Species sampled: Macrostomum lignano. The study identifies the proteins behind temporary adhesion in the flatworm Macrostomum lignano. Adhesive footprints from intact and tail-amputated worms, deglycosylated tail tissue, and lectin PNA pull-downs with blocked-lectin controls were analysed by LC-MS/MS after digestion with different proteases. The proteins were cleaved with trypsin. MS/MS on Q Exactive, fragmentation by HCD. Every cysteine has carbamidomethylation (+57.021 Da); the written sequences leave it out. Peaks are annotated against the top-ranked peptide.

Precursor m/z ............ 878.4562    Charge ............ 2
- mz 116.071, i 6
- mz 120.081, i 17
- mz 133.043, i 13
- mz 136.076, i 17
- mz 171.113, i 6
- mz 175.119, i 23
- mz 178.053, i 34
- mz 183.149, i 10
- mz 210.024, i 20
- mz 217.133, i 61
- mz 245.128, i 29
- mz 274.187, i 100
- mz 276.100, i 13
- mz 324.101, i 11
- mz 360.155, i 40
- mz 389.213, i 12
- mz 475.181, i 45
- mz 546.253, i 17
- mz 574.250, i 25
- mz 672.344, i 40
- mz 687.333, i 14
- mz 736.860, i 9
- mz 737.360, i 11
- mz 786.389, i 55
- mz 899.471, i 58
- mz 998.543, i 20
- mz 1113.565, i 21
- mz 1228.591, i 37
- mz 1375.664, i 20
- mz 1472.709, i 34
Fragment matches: {"y1+": 175.12, "y2+": 274.19, "y3+": 389.21, "y5+": 672.34, "y6+": 786.39, "y7+": 899.47, "y8+": 998.54, "y9+": 1113.57, "y10+": 1228.59, "y11+": 1375.66, "y12+": 1472.71, "y12++": 736.86, "b2+": 171.11, "int PF-CO": 217.13, "int PF": 245.13, "int PFD": 360.16, "int PFDD": 475.18, "int PFDDV": 574.25, "int PFDDVI": 687.33, "imm(F)": 120.08, "y12++ isotope": 737.36}
Peptide candidates:
#1 LGIPFDDVINPWDVR (prob. 99%)
Molecular formula: C82H122N20O23; Monoisotopic mass: 1754.8992 Da; Share of listed intensity explained: 83%; Bonds covered: 12 of 14; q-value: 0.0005; Order not shown by the fragments: L1-G2, P11-W12